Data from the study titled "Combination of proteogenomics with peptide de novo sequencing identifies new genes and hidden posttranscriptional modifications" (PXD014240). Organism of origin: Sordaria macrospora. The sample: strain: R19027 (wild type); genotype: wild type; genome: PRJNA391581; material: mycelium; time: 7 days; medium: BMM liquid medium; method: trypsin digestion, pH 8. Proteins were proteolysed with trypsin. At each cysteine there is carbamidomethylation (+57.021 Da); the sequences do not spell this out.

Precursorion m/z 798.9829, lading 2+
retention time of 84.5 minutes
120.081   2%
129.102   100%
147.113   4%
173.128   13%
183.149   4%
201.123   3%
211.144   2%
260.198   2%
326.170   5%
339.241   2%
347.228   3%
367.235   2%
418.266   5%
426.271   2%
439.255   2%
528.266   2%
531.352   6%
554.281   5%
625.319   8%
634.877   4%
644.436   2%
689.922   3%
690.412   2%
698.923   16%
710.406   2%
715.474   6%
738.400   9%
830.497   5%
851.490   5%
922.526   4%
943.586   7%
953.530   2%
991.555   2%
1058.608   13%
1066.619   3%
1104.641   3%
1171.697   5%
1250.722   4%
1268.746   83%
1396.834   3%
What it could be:
1) SIKPIDLDAIIASIK (very strong)
Mods: none; Precursor error: +0.9 ppm; Cleavages seen: 13 of 14; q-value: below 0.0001; Organism: Sordaria macrospora; Residues the ladder does not order: S1-I2
Ions assigned: 129.102 = y1-H2O, 147.113 = y1, 173.128 = a2, 183.149 = PI-CO internal, 201.123 = b2, 211.144 = PI internal, 260.198 = y2, 326.170 = PID internal, 339.241 = IKP internal, 347.228 = y3, 418.266 = y4, 426.271 = b4, 439.255 = PIDL internal, 531.352 = y5, 554.281 = PIDLD internal, 625.319 = PIDLDA internal, 634.877 = y12^2+, 644.436 = y6, 689.922 = y13-H2O^2+, 690.412 = y13-NH3^2+, 698.923 = y13^2+, 715.474 = y7, 830.497 = y8, 943.586 = y9, 953.530 = b9, 1058.608 = y10, 1066.619 = b10, 1171.697 = y11, 1250.722 = b12, 1268.746 = y12, 1396.834 = y13